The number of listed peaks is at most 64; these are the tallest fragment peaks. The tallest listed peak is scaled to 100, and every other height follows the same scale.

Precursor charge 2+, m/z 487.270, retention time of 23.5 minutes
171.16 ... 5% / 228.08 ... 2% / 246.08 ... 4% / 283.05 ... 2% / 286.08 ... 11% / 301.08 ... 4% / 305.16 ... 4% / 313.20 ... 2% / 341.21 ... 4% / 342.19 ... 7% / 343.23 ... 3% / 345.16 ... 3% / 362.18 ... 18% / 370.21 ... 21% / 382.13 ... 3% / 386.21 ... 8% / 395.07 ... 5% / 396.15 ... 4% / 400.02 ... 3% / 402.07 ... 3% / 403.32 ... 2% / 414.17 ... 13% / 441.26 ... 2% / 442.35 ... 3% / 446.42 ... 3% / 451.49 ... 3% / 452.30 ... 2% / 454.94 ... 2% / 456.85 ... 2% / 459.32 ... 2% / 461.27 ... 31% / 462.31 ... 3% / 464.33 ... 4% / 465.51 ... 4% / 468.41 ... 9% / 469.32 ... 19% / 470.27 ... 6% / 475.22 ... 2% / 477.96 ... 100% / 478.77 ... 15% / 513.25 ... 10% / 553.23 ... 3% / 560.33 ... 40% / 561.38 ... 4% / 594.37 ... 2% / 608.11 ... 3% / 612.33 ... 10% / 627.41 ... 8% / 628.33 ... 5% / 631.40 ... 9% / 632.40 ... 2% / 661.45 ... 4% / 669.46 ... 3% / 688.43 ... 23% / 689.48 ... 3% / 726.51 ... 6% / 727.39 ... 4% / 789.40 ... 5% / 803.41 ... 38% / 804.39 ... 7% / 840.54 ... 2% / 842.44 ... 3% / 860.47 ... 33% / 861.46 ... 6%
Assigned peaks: 305.16 y3 +SAK; 362.18 y4 +G; 461.27 y5 +V; 560.33 y6 +V; 631.40 y7 +A; 688.43 y8 +G; 803.41 y9 +D; 860.47 y10 +G; 171.16 b2 +IG; 286.08 b3 +D; 414.17 b5 +GA; 513.25 b6 +V; 612.33 b7 +V; 669.46 b8 +G; 842.44 y10-H2O; 594.37 b7-H2O; 386.21 a5; 477.96 parent-H2O++; 462.31 y5 iso1; 561.38 y6 iso1; 632.40 y7 iso1; 689.48 y8 iso1; 804.39 y9 iso1; 861.46 y10 iso1
Best hit: IGDGAVVGSAK
Assignment confidence: 0.99
Calculated monoisotopic mass: 972.5240 Da
Matched intensity: 67%
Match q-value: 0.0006
Protein: Glucose-1-phosphate adenylyltransferase (glgC, A0A1M5PQL8)
Protein positions: 354-364
Organism: Butyrivibrio fibrisolvens
Residues the ladder does not order: S9-K11

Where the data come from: Sample conditions: medium: YCFA medium. enzyme=trypsin. Method used for fragmentation: CID. Fragment masses are of low resolution, good to about 0.5 m/z.